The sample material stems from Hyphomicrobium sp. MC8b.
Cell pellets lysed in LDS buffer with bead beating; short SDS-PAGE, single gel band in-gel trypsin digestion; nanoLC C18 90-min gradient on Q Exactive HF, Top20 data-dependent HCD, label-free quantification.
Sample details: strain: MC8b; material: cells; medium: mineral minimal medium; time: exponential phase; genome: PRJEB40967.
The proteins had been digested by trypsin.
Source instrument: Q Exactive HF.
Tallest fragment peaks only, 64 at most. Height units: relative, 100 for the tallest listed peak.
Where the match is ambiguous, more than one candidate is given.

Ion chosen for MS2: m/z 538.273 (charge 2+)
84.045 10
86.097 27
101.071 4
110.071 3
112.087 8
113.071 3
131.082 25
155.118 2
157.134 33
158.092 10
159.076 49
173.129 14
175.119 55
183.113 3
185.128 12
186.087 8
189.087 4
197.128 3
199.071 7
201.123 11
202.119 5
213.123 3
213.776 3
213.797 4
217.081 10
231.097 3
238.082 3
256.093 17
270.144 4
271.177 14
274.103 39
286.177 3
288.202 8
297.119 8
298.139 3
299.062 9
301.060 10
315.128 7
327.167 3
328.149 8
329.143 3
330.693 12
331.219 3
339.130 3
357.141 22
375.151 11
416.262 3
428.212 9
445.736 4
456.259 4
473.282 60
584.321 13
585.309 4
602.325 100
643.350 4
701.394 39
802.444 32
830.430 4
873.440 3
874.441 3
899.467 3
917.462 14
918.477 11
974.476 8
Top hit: TGDTVEGQIR (99%)
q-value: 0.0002; Residues whose order the peaks leave open: T1-G2
Fragment assignments:
175.12 y1
288.20 y2
416.26 y3
473.28 y4
602.33 y5
701.39 y6
802.44 y7
917.46 y8
159.08 b2
274.10 b3
375.15 b4
158.09 y1-NH3
271.18 y2-NH3
456.26 y4-NH3
584.32 y5-H2O
256.09 b3-H2O
357.14 b4-H2O
131.08 a2
173.13 internal TV-CO
183.11 internal TV-H2O
186.09 internal GQ
189.09 internal DT-CO
199.07 internal DT-H2O
201.12 internal TV
217.08 internal DT
297.12 internal EGQ-H2O
315.13 internal EGQ
428.21 internal EGQI
84.05 immonium E-H2O
86.10 immonium L/I
101.07 immonium Q
112.09 immonium R-NH3